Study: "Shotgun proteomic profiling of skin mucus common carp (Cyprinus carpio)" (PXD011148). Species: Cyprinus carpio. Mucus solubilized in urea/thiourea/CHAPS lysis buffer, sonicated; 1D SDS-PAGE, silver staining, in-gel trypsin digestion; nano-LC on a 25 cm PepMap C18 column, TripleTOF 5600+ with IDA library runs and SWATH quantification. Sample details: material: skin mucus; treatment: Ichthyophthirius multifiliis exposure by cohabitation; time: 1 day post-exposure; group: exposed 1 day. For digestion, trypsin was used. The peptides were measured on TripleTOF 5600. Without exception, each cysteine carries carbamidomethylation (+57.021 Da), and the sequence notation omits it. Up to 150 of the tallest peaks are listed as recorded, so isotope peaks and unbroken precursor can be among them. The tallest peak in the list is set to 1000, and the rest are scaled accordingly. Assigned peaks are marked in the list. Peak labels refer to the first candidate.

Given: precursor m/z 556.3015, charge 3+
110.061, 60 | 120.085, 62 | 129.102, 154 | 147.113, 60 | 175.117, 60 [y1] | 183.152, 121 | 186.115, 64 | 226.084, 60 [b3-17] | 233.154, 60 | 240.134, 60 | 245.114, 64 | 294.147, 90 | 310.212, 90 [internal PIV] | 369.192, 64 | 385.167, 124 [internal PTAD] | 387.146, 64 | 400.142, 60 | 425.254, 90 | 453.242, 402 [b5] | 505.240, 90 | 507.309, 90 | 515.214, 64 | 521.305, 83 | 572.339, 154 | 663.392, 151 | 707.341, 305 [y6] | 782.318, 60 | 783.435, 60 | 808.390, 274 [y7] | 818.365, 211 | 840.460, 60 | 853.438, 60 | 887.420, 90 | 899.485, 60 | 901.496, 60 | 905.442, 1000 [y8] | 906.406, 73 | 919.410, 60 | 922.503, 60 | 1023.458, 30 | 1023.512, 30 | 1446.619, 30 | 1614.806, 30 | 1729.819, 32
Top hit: QGGPIPIVPTADFQAR [0.90]
Theoretical neutral mass: 1665.8839 Da
Matched intensity: 46%
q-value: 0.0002
Measured neutral mass: 1665.883 Da